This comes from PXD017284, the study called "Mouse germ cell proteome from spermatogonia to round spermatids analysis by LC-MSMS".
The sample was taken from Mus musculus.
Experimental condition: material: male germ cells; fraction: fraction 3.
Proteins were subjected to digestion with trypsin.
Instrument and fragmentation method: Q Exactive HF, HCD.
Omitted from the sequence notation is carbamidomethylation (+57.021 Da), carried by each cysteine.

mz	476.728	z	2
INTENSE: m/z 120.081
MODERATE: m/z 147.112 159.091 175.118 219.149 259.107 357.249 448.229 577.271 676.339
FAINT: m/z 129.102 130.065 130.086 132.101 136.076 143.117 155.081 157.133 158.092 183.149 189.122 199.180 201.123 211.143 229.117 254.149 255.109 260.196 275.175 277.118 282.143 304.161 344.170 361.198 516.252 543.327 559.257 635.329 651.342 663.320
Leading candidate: (ac)-SFVESWR (very strong, 99%)
Modifications: acetylation on the N-terminus; Molecular formula: C44H61N11O13; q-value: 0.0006; Source protein: ADP-ribosylation factor-like protein 6-interacting protein 6 (Arl6ip6, Q8BH07); Residues: 2-8
Interpreted peaks: 120.081 = imm. F, 158.092 = y1-NH3, 159.091 = imm. W, 175.118 = y1, 201.123 = internal-VE-CO, 229.117 = internal-VE, 259.107 = b2-H2O, 277.118 = b2, 344.170 = y2-NH3, 361.198 = y2, 448.229 = y3, 559.257 = y4-H2O, 577.271 = y4, 676.339 = y5